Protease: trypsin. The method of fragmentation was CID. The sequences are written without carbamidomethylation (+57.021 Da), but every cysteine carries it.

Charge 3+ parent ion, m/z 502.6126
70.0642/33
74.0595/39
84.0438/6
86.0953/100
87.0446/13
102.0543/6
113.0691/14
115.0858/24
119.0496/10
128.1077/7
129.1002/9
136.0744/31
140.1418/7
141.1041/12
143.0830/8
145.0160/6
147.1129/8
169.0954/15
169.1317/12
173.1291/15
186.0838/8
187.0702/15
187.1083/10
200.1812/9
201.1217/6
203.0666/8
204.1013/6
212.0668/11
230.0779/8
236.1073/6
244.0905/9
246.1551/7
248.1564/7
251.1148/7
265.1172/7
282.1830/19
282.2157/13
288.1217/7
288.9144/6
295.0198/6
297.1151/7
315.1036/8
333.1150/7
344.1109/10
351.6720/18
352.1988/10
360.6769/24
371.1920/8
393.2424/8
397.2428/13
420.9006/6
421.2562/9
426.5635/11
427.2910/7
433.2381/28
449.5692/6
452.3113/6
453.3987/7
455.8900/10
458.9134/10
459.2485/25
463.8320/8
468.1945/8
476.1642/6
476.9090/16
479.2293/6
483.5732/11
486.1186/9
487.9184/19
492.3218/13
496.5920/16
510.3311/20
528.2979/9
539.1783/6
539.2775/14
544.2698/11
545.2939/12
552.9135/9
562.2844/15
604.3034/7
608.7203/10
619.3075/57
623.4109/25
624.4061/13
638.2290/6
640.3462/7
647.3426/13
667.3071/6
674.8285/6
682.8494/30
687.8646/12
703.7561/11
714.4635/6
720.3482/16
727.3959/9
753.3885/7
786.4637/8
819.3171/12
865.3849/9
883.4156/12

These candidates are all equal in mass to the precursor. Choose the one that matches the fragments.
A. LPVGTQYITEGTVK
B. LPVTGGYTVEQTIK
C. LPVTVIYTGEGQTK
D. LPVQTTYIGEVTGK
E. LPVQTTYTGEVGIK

C, i.e. LPVTVIYTGEGQTK. The counts of b and y ions that match are 2 for A, 2 for B, 12 for C, 3 for D and 3 for E.

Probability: 99%
Labelled peaks: imm. P at 70.0642; y1 2+ at 74.0595; imm. E-H2O at 84.0438; imm. L/I at 86.0953; imm. E at 102.0543; y1-H2O at 129.1002; imm. Y at 136.0744; y1 at 147.1129; internal GEG at 244.0905; y2 at 248.1564; a3 at 282.2157; y7-H2O 2+ at 351.6720; y7 2+ at 360.6769; b4-H2O at 393.2424; internal PVTV at 397.2428; y4 at 433.2381; b5-H2O at 492.3218; b5 at 510.3311; y10-H2O 2+ at 539.2775; y5-H2O at 544.2698; y5 at 562.2844; y6 at 619.3075; b6 at 623.4109; y13-H2O 2+ at 687.8646; y7 at 720.3482; b7 at 786.4637; y8 at 883.4156